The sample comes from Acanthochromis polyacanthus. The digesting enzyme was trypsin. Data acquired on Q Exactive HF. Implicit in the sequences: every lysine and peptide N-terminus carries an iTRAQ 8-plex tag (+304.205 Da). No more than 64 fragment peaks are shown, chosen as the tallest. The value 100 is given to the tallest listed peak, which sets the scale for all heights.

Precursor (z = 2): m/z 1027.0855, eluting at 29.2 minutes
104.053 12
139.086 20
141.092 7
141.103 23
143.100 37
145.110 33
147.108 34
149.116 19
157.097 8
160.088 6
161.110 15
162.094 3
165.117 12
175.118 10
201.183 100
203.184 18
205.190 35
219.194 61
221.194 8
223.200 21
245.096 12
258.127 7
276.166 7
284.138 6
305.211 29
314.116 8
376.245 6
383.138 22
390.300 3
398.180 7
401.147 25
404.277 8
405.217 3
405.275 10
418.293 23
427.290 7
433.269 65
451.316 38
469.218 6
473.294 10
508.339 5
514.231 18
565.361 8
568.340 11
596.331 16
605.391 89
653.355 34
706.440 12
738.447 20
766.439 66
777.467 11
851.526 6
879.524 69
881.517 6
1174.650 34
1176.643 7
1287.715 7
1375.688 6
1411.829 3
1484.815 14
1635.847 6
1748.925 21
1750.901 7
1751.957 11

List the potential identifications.
QYGIIPWNATPGK
Estimated probability: 99%
Runners-up: none found

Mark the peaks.
305.211 -> whole tag | 398.180 -> internal-PWN | 405.275 -> a1 | 433.269 -> b1 | 451.316 -> y1 | 469.218 -> internal-PWNA | 508.339 -> y2 | 568.340 -> a2 | 596.331 -> b2 | 605.391 -> y3 | 653.355 -> b3 | 706.440 -> y4 | 738.447 -> a4 | 766.439 -> b4 | 777.467 -> y5 | 851.526 -> a5 | 879.524 -> b5 | 1174.650 -> y8

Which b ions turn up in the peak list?
b1, b2, b3, b4 and b5.